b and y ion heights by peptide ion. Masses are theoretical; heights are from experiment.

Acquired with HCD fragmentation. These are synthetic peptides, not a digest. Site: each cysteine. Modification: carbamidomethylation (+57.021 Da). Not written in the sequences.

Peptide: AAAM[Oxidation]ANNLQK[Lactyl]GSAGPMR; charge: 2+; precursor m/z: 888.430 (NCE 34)
143.0815 21 b(2)
175.1190 29 y(1)
214.1186 41 b(3)
306.1594 2 y(2)
361.1540 30 b(4)
403.2122 17 y(3)
432.1911 9 b(5)
460.2337 42 y(4)
531.2708 26 y(5)
546.2341 5 b(6)
618.3028 22 y(6)
660.2770 4 b(7)
675.3243 100 y(7)
773.3610 10 b(8)
875.4404 79 y(8)
901.4196 3 b(9)
1003.4990 80 y(9)
1101.5358 2 b(10)
1116.5830 45 y(10)
1230.6260 43 y(11)
1344.6688 49 y(12)
1415.7059 47 y(13)

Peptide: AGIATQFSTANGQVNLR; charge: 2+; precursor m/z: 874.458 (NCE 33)
129.0659 1 b(2)
175.1190 17 y(1)
242.1499 28 b(3)
288.2030 7 y(2)
313.1870 12 b(4)
402.2459 14 y(3)
414.2347 7 b(5)
501.3144 10 y(4)
542.2933 5 b(6)
629.3729 4 y(5)
686.3944 21 y(6)
689.3617 2 b(7)
800.4373 33 y(7)
871.4744 32 y(8)
972.5221 39 y(9)
1059.5542 100 y(10)
1206.6226 99 y(11)
1334.6812 39 y(12)
1435.7288 28 y(13)
1506.7660 10 y(14)

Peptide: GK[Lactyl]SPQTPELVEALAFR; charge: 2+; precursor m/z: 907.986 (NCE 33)
175.1190 8 y(1)
258.1448 15 b(2)
322.1874 3 y(2)
345.1768 14 b(3)
393.2245 5 y(3)
506.3085 3 y(4)
570.2882 1 b(5)
572.8217 4 y(10)^2
577.3456 8 y(5)
623.3455 2 y(11)^2
671.3359 3 b(6)
687.3748 1 y(12)^2
706.3882 10 y(6)
735.9012 8 y(13)^2
747.3959 1 b(14)^2
779.4172 1 y(14)^2
805.4567 9 y(7)
918.5407 9 y(8)
1047.5834 5 y(9)
1144.6361 100 y(10)
1245.6837 28 y(11)
1373.7423 4 y(12)
1470.7952 25 y(13)
1557.8271 10 y(14)

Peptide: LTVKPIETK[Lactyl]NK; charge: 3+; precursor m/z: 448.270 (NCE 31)
131.0815 4 y(2)^2
147.1128 26 y(1)
215.1390 22 b(2)
261.1557 16 y(2)
281.6634 8 y(4)^2
346.1847 6 y(5)^2
451.2531 24 y(7)^2
461.2718 7 y(3)
515.3006 25 y(8)^2
539.3552 3 b(5)
562.3195 28 y(4)
564.8348 8 y(9)^2
615.3586 23 y(10)^2
652.4392 3 b(6)
691.3621 13 y(5)
804.4462 3 y(6)
901.4989 100 y(7)
1029.5939 5 y(8)
1128.6624 1 y(9)

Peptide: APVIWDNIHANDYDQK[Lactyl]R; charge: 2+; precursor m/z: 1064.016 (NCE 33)
169.0972 37 b(2)
175.1190 22 y(1)
268.1656 74 b(3)
375.2350 5 y(2)
381.2496 29 b(4)
503.2936 55 y(3)
567.3289 7 b(5)
609.7785 12 y(9)^2
618.3206 8 y(4)
682.3559 10 b(6)
723.3420 5 y(11)^2
780.8555 5 y(12)^2
781.3839 50 y(5)
796.3988 9 b(7)
873.8951 14 y(13)^2
896.4108 12 y(6)
909.4828 9 b(8)
930.4372 13 y(14)^2
1010.4537 32 y(7)
1028.4978 4 y(16)^2
1046.5417 12 b(9)
1081.4908 65 y(8)
1117.5789 5 b(10)
1218.5498 100 y(9)
1331.6339 17 y(10)
1346.6488 3 b(12)
1445.6768 25 y(11)
1560.7037 34 y(12)
1746.7831 27 y(13)
1859.8671 5 y(14)

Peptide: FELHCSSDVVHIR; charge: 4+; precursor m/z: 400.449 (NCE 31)
175.1190 100 y(1)
213.1346 31 y(3)^2
262.6688 16 y(4)^2
264.1343 8 b(4)^2
277.1183 10 b(2)
288.2030 28 y(2)
369.7165 1 y(6)^2
403.8646 32 y(10)^3
413.2325 7 y(7)^2
425.2619 77 y(3)
441.5593 13 y(11)^3
456.7485 17 y(8)^2
484.5735 18 y(12)^3
488.6951 6 b(8)^2
524.3303 38 y(4)
536.7639 12 y(9)^2
605.2933 4 y(10)^2
623.3987 1 y(5)
687.2919 3 b(5)
738.4257 9 y(6)
825.4577 7 y(7)
912.4897 3 y(8)
976.3829 4 b(8)
1072.5204 2 y(9)

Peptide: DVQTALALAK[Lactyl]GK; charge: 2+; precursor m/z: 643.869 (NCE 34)
147.1128 13 y(1)
204.1343 28 y(2)
215.1026 50 b(2)
343.1612 30 b(3)
404.2504 59 y(3)
444.2089 11 b(4)
475.2875 65 y(4)
515.2460 8 b(5)
588.3715 58 y(5)
659.4086 100 y(6)
699.3672 6 b(7)
772.4927 92 y(7)
843.5298 68 y(8)
944.5775 78 y(9)
1072.6361 22 y(10)